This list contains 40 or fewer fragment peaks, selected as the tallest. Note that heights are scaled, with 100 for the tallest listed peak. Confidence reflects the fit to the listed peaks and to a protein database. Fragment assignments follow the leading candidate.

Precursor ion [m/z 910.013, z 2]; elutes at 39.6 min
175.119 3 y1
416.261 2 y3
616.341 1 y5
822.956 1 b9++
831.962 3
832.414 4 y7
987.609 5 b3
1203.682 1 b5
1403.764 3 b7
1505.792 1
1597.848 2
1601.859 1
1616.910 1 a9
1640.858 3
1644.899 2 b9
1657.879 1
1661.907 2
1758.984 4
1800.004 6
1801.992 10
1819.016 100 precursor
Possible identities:
1. (+304.21)-LK(+304.21)DSEAELQR, carrying a sodium ion in place of a proton (+21.982 Da) at an undetermined site: 40%

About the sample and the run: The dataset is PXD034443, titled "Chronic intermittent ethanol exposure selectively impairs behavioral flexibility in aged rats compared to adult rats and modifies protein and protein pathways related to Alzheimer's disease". Species: Rattus norvegicus. Sample details: material: hippocampus; time: aged (70 weeks old at start); tmt mix: ethanol gavage and water gavage rats; fraction: 2. Protein cleavage by trypsin. Measured on Q Exactive HF.